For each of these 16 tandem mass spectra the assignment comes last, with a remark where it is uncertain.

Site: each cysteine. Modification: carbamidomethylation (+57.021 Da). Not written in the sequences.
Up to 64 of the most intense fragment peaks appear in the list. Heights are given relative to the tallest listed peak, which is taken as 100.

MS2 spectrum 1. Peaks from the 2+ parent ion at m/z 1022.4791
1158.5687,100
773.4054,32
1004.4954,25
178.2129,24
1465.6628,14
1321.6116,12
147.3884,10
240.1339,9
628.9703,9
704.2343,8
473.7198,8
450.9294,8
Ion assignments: y7 = 773.4054; y11 = 1158.5687; y12 = 1321.6116; y14 = 1465.6628; b3-H2O = 240.1339
Sequences that fit:
1) VGTYSAGSYPNSSPSEELAK [0.60]
Precursor neutral mass: 2042.944 Da

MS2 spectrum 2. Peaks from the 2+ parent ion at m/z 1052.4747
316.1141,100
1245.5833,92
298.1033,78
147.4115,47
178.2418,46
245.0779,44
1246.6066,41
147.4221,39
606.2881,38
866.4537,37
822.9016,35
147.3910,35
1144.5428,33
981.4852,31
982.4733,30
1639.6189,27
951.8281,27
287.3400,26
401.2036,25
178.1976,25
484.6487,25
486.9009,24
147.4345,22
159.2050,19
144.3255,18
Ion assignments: y5 = 606.2881; y7 = 866.4537; y8 = 981.4852; y9 = 1144.5428; y10 = 1245.5833; b2 = 245.0779; b3 = 316.1141; b3-H2O = 298.1033
Sequences that fit:
1) EDALDDSITYDFIQEMAK [0.90]
Modified residues: none
Molecular formula: C91H138N20O35S
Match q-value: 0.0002
Taxon: Trichoplusia ni
Precursor neutral mass: 2102.935 Da
Stretches of unproven order: E1-D2, L4-I8, F12-I13, Q14-K18

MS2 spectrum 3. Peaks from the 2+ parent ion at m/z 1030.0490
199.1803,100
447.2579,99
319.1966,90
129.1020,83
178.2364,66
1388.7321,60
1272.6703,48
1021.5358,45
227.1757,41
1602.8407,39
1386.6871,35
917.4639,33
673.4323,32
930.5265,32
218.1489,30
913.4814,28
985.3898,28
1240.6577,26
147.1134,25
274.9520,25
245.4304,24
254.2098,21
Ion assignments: y1 = 147.1134; y2 = 218.1489; y3 = 319.1966; y4 = 447.2579; y6 = 673.4323; y8 = 930.5265; y11 = 1272.6703; y14 = 1602.8407; b2 = 227.1757; b12 = 1386.6871; y1-H2O = 129.1020; y8-NH3 = 913.4814; a2 = 199.1803; precursor-NH3²⁺ = 1021.5358
Sequences that fit:
1) LLETSKDNEVQELLQTAK [0.99]
Modified residues: none
Molecular formula: C88H151N23O33
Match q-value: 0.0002
Taxon: Trichoplusia ni
Precursor neutral mass: 2058.083 Da
Stretches of unproven order: E3-T4, S5-D7, N8-V10, Q11-E12

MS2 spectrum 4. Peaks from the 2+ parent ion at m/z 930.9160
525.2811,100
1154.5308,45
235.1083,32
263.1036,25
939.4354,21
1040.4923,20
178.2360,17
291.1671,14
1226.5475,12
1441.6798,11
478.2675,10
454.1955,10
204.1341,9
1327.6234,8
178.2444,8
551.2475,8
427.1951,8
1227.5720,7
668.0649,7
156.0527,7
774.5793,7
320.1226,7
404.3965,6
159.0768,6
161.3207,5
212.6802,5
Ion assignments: y2 = 204.1341; y3 = 291.1671; y5 = 525.2811; y9 = 939.4354; y10 = 1040.4923; y11 = 1154.5308; b2 = 263.1036; b3 = 320.1226; a2 = 235.1083; internal GT = 159.0768
Sequences that fit:
1) DFGTGGTANTGGNWPHSGK [0.90]
Modified residues: none
Molecular formula: C79H113N25O28
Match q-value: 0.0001
Precursor neutral mass: 1859.817 Da
Stretches of unproven order: D1-F2, T4-A8, G11-W14, P15-H16, G18-K19

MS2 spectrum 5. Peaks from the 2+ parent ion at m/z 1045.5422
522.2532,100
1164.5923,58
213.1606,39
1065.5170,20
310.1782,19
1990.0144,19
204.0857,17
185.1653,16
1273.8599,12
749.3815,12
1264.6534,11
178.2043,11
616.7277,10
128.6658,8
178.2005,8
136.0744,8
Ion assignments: y2 = 310.1782; y4 = 522.2532; y6 = 749.3815; y10 = 1065.5170; y11 = 1164.5923; b2 = 213.1606; a2 = 185.1653; imm. Y = 136.0744
Sequences that fit:
1) LVLDSQGNVVSSAANLPDYK [0.90]
Modified residues: none
Molecular formula: C91H148N24O32
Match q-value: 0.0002
Precursor neutral mass: 2089.070 Da
Stretches of unproven order: L1-V2, L3-V9, S11-A14, N15-L16, P17-D18, Y19-K20

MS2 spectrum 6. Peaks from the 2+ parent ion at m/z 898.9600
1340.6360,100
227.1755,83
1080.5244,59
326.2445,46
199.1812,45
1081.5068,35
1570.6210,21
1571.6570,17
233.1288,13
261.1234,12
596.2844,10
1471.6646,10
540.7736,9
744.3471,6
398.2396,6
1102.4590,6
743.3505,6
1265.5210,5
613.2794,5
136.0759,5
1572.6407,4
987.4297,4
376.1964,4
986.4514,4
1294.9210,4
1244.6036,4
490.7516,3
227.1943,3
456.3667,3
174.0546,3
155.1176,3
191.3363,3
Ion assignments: y10 = 1080.5244; y12 = 1340.6360; y13 = 1471.6646; b2 = 227.1755; b3 = 326.2445; a2 = 199.1812; internal PY-CO = 233.1288; internal PY = 261.1234; internal PSEGLE = 613.2794; imm. Y = 136.0759
Sequences that fit:
1) IIVMPYPSEGLESAYK [0.90]
Modified residues: none
Molecular formula: C83H129N17O25S
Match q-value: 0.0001
Precursor neutral mass: 1795.905 Da
Stretches of unproven order: P5-Y6, P7-K16

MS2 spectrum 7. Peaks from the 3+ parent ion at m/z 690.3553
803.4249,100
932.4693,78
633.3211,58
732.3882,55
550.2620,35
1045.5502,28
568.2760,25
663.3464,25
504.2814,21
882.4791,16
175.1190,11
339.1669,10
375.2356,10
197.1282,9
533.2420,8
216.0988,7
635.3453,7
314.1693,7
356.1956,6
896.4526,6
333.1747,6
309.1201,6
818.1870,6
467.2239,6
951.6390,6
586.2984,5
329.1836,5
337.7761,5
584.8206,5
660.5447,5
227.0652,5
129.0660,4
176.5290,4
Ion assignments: y1 = 175.1190; y3 = 375.2356; y4 = 504.2814; y5 = 633.3211; y6 = 732.3882; y7 = 803.4249; y8 = 932.4693; y9 = 1045.5502; b3 = 339.1669; b4 = 467.2239; b5 = 568.2760; b8 = 896.4526; b5-H2O = 550.2620; b6-H2O = 663.3464; a2 = 197.1282; internal QS = 216.0988; internal LEA = 314.1693; internal LQS = 329.1836; internal LNQ = 356.1956
Sequences that fit:
1) [Gln->pyro-Glu]-QLNQTLQSQLEAVEETVR [0.99]
Modified residues: cyclisation to pyroglutamate on the N-terminus
Molecular formula: C87H145N25O33
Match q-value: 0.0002
Taxon: Trichoplusia ni
Precursor neutral mass: 2068.044 Da
Stretches of unproven order: Q1-N3, L6-S8, T16-V17

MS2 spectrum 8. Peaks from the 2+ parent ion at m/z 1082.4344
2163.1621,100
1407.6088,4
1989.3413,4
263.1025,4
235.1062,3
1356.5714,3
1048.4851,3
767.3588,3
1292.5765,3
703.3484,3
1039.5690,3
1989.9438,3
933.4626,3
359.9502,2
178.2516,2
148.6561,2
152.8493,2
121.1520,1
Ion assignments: y6 = 767.3588; y11 = 1356.5714; b2 = 263.1025; y8-CH4SO = 933.4626; y9-CH4SO = 1048.4851; a2 = 235.1062
Sequences that fit:
1) DFTNSQDDEDMVNM[Oxidation]SLMR [0.30]
2) DFTNSQDDEDMVNMSLM[Oxidation]R [0.30]
Precursor neutral mass: 2162.854 Da

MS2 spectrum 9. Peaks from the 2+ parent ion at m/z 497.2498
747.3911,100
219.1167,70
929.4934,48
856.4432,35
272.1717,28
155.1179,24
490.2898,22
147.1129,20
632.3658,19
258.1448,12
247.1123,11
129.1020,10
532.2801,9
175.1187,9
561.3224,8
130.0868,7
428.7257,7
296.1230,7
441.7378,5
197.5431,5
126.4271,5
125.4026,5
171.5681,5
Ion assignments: y1 = 147.1129; y4 = 490.2898; y5 = 561.3224; y6 = 632.3658; y7 = 747.3911; b2 = 247.1123; y1-H2O = 129.1020; y1-NH3 = 130.0868; y2-H2O = 258.1448; a2 = 219.1167
Sequences that fit:
1) M[Oxidation]VDAATIEK [0.99]
Modified residues: oxidation on M1
Molecular formula: C41H72N10O16S
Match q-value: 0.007
Precursor neutral mass: 992.485 Da
Stretches of unproven order: M1-V2, T6-E8

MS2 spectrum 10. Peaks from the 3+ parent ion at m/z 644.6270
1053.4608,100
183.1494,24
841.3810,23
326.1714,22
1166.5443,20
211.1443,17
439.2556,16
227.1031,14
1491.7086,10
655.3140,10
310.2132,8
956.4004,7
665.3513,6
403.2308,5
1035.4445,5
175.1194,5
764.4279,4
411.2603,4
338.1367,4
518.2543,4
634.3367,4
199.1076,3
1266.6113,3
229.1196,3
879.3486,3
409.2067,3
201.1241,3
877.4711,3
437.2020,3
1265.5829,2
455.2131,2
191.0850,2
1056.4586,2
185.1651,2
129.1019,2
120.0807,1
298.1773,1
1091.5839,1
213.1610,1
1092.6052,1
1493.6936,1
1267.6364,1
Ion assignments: y5 = 634.3367; y7 = 877.4711; y9 = 1091.5839; y1-H2O = 129.1019; a2 = 191.0850; imm. F = 120.0807
Sequences that fit:
1) M[Oxidation]ADFNDMTIDKPGFWK [0.35]
2) MADFNDM[Oxidation]TIDKPGFWK [0.25]
Precursor neutral mass: 1930.859 Da

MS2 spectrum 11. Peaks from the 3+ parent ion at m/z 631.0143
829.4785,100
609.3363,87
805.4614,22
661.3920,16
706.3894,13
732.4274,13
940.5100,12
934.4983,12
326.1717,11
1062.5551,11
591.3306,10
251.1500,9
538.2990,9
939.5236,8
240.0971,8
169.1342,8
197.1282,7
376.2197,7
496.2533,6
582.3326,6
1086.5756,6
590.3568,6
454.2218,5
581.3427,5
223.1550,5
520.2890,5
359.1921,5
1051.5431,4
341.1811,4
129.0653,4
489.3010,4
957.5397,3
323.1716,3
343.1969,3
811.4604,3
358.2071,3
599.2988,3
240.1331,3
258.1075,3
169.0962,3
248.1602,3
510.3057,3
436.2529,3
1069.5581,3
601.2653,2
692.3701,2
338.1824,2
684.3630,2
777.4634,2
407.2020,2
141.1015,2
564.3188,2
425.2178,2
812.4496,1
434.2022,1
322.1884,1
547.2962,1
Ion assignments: y2 = 248.1602; y3 = 376.2197; y4 = 489.3010; y5 = 590.3568; y6 = 661.3920; y7 = 732.4274; y8 = 829.4785; y9 = 957.5397; y10 = 1086.5756; b2 = 251.1500; b3 = 338.1824; b4 = 425.2178; b5 = 538.2990; b6 = 609.3363; b7 = 706.3894; b8 = 805.4614; b9 = 934.4983; b10 = 1062.5551; y3-H2O = 358.2071; y3-NH3 = 359.1921; y6-H2O²⁺ = 322.1884; y8-H2O = 811.4604; y8-NH3 = 812.4496; y9-H2O = 939.5236; y9-NH3 = 940.5100; y10-NH3 = 1069.5581; b4-H2O = 407.2020; b5-H2O = 520.2890; b6-H2O = 591.3306; a2 = 223.1550; a5 = 510.3057; a6 = 581.3427; a8 = 777.4634; internal AP-CO = 141.1015; internal AP = 169.0962; internal PV-CO = 169.1342; internal PV = 197.1282; internal EQ-H2O = 240.0971; internal PAA = 240.1331; internal EQ = 258.1075; internal PVE = 326.1717; internal PAAT = 341.1811; internal TIQ = 343.1969
Sequences that fit:
1) HISSLAPVEQPAATIQTK [0.99]
Modified residues: none
Molecular formula: C83H139N23O27
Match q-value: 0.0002
Precursor neutral mass: 1890.021 Da
Stretches of unproven order: H1-I2, T17-K18

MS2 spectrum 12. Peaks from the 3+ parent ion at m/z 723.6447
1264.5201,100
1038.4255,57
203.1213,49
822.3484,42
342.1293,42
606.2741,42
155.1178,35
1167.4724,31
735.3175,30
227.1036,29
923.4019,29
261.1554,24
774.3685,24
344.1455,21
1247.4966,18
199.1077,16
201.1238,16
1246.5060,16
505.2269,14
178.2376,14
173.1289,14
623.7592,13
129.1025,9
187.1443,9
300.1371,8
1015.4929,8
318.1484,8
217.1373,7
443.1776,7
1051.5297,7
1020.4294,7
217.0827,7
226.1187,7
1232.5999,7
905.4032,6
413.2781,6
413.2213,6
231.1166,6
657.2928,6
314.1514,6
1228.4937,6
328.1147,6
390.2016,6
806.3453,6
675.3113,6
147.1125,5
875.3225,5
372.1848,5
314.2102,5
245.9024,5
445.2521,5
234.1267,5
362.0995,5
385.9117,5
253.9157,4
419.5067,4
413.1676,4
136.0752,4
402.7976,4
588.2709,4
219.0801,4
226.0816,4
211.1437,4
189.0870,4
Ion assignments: y1 = 147.1125; y2 = 261.1554; y3 = 390.2016; y4 = 505.2269; y5 = 606.2741; y6 = 735.3175; y7 = 822.3484; y8 = 923.4019; y9 = 1038.4255; y10 = 1167.4724; y11 = 1264.5201; b2 = 231.1166; b3 = 318.1484; b7 = 774.3685; y1-H2O = 129.1025; y3-H2O = 372.1848; y11-H2O = 1246.5060; y11-NH3 = 1247.4966; y11-H2O²⁺ = 623.7592; b3-H2O = 300.1371; b4-H2O = 413.2213; a2 = 203.1213; internal SL-CO = 173.1289; internal TS = 189.0870; internal PE-CO = 199.1077; internal SL = 201.1238; internal DT = 217.0827; internal MS = 219.0801; internal PE = 227.1036; internal SLL = 314.2102; internal PED = 342.1293; internal LDD = 344.1455; internal DDM = 362.0995; internal PEDT = 443.1776; internal MSLL = 445.2521
Sequences that fit:
1) VMSLLDDMPEDTSETDENK [0.99]
Modified residues: none
Molecular formula: C87H141N21O39S2
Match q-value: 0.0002
Taxon: Trichoplusia ni
Precursor neutral mass: 2167.912 Da
Stretches of unproven order: V1-M2, L4-D7

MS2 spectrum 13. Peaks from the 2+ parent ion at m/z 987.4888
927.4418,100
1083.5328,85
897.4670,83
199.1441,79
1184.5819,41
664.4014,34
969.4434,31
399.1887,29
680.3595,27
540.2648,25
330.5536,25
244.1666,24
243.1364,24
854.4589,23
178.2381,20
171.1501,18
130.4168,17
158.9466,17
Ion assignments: y2 = 244.1666; y8 = 897.4670; y10 = 1083.5328; y11 = 1184.5819; b2 = 199.1441; a2 = 171.1501; internal IE = 243.1364; internal PDDVL = 540.2648
Sequences that fit:
1) VVIEGYETGEPDDVLNPK [0.90]
Modified residues: none
Molecular formula: C87H136N20O32
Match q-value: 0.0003
Precursor neutral mass: 1972.963 Da
Stretches of unproven order: I3-E7, G9-E10, P11-N16, P17-K18

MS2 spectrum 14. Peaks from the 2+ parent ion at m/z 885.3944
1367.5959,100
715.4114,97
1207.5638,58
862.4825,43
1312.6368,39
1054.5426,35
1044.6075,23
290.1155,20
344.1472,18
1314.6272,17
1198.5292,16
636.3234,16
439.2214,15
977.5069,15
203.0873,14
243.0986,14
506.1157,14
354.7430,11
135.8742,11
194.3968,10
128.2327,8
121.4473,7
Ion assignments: y7 = 715.4114; y8 = 862.4825; y9 = 977.5069; y11 = 1207.5638; y12 = 1367.5959; b2 = 203.0873; b3 = 290.1155
Sequences that fit:
1) MASLCDDDFPSLSVGR [0.90]
Modified residues: only the fixed ones
Molecular formula: C73H116N20O27S2
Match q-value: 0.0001
Taxon: Trichoplusia ni
Precursor neutral mass: 1768.774 Da
Stretches of unproven order: M1-A2, P10-R16

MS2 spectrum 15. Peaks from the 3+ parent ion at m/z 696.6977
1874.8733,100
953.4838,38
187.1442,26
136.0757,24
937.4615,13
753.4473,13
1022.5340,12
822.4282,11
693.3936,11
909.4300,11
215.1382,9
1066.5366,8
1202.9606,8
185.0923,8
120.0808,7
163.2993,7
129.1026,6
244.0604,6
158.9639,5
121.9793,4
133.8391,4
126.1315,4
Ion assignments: y6 = 693.3936; y7 = 822.4282; y8 = 953.4838; y17²⁺ = 937.4615; b2 = 215.1382; b9 = 909.4300; b10 = 1022.5340; y1-H2O = 129.1026; a2 = 187.1442; imm. F = 120.0808
Sequences that fit:
1) TLVGSHGQELLMEGLQTFK [0.90]
Modified residues: none
Molecular formula: C92H150N24O29S
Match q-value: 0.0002
Precursor neutral mass: 2087.071 Da
Stretches of unproven order: T1-L2, V3-E9, G14-K19

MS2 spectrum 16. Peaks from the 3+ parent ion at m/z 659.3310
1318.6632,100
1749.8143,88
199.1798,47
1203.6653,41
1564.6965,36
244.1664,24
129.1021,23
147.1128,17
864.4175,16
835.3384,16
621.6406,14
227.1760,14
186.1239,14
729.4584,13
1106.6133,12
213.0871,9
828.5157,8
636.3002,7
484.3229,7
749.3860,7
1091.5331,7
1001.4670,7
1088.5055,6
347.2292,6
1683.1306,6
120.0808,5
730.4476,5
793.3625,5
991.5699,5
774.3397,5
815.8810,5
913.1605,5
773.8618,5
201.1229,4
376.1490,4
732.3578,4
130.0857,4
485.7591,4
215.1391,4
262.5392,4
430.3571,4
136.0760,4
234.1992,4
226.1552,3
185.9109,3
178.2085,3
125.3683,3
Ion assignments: y1 = 147.1128; y3 = 347.2292; y5 = 636.3002; y6 = 749.3860; y7 = 864.4175; y8 = 1001.4670; y9 = 1088.5055; y13 = 1564.6965; y15 = 1749.8143; y16³⁺ = 621.6406; b2 = 227.1760; y1-H2O = 129.1021; y1-NH3 = 130.0857; y6-NH3 = 732.3578; y13-NH3²⁺ = 774.3397; a2 = 199.1798; internal GK = 186.1239; internal SL = 201.1229; imm. F = 120.0808
Sequences that fit:
1) LLGKFEEASHDLCESLK [0.99]
Modified residues: only the fixed ones
Molecular formula: C86H138N22O29S
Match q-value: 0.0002
Precursor neutral mass: 1974.971 Da
Stretches of unproven order: G3-K4, F5-A8, C13-E14, S15-L16

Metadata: The study covers Spodoptera frugiperda and Trichoplusia ni. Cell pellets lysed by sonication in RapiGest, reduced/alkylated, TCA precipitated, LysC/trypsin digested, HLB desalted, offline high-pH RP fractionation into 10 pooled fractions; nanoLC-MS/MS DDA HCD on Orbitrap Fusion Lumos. The peptides result from digestion with trypsin. Fragment peaks have been charge-reduced to 1+ wherever their charge could be determined.